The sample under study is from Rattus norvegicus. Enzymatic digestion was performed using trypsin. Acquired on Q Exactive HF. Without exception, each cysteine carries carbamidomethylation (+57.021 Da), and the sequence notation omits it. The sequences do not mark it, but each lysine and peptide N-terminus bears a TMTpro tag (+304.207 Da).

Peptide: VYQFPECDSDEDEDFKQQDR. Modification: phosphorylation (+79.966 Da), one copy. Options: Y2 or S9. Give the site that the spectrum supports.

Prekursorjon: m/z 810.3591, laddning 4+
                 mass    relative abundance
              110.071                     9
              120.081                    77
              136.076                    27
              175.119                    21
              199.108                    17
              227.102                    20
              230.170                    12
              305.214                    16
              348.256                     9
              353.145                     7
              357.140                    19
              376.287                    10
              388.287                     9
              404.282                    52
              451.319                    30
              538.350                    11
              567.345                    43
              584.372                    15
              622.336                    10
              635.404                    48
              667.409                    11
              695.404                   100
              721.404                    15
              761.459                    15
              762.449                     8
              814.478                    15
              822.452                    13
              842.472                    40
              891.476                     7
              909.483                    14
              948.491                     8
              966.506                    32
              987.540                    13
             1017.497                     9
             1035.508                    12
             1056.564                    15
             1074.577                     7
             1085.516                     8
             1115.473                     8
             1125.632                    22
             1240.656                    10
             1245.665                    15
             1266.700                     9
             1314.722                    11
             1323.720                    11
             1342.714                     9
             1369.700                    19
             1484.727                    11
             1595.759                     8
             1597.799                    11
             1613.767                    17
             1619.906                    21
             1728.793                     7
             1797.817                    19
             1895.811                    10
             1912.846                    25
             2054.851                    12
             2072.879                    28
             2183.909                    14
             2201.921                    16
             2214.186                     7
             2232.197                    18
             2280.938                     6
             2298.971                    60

The assignment to S9 agrees with b(2) at 567.345, b(3) at 695.404 and b(4) at 842.472, while the assignment to Y2 does not. The modification is assigned to S9: VYQFPECDS[+79.9663]DEDEDFKQQDR.

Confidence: secure
Ion assignments: 120.081: imm. F; 136.076: imm. Y; 175.119: y(1); 199.108: int PE-CO; 227.102: int PE; 305.214: intact tag; 376.287: a(1); 404.282: b(1); 567.345: b(2); 667.409: a(3); 695.404: b(3); 814.478: a(4); 842.472: b(4); 1125.632: y(6); 1240.656: y(7); 1369.700: y(8); 1484.727: y(9); 1595.759: y(10)-H2O; 1613.767: y(10); 1728.793: y(11); 1797.817: y(12)-H3PO4; 1895.811: y(12); 1912.846: y(13)-H3PO4; 2072.879: y(14)-H3PO4; 2201.921: y(15)-H3PO4; 2298.971: y(16)-H3PO4